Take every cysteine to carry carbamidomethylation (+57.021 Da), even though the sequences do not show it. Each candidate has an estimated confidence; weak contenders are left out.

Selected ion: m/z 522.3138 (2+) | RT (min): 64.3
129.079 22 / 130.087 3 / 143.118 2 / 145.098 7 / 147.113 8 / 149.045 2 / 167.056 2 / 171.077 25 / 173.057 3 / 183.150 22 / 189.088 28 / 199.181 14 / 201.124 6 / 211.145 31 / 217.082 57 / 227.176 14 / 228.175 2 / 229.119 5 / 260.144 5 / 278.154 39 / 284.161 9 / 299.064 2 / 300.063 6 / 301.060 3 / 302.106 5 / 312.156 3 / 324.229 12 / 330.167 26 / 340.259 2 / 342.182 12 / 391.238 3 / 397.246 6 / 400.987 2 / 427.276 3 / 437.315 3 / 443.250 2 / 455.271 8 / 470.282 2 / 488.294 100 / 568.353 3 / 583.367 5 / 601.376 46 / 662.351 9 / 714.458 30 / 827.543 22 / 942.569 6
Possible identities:
- TDLLLPIMK 99%
Modified residues: none
Chemical formula: C48H86N10O13S
Calculated monoisotopic mass: 1042.6097 Da
Share of listed intensity explained: 79%
Cleavages seen: 8 of 8
Protein match: 2-dehydro-3-deoxy-phosphogluconate aldolase (BruAb2_0084, Q579Z9)
Residues: 5-13
Species: Brucella abortus
Fragment ions:
129.079 22 "?" / 130.087 3 "y1-NH3" / 143.118 2 "?" / 145.098 7 "?" / 147.113 8 "y1" / 149.045 2 "?" / 167.056 2 "?" / 171.077 25 "?" / 173.057 3 "?" / 183.150 22 "int(LP-CO)" / 189.088 28 "a2" / 199.181 14 "int(LL-CO)" / 201.124 6 "int(DL-CO)" / 211.145 31 "int(LP)" / 217.082 57 "b2" / 227.176 14 "int(LL)" / 228.175 2 "?" / 229.119 5 "int(DL)" / 260.144 5 "y2-H2O" / 278.154 39 "y2" / 284.161 9 "?" / 299.064 2 "?" / 300.063 6 "?" / 301.060 3 "?" / 302.106 5 "?" / 312.156 3 "b3-H2O" / 324.229 12 "int(LLP)" / 330.167 26 "b3" / 340.259 2 "int(LLL)" / 342.182 12 "?" / 391.238 3 "y3" / 397.246 6 "?" / 400.987 2 "?" / 427.276 3 "?" / 437.315 3 "int(LLLP)" / 443.250 2 "b4" / 455.271 8 "int(LPIM)" / 470.282 2 "y4-H2O" / 488.294 100 "y4" / 568.353 3 "?" / 583.367 5 "?" / 601.376 46 "y5" / 662.351 9 "?" / 714.458 30 "y6" / 827.543 22 "y7" / 942.569 6 "y8"

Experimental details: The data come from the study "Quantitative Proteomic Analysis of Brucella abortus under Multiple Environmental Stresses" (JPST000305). The sample under study is from Brucella abortus. The digestion used trypsin. The instrument was Q Exactive.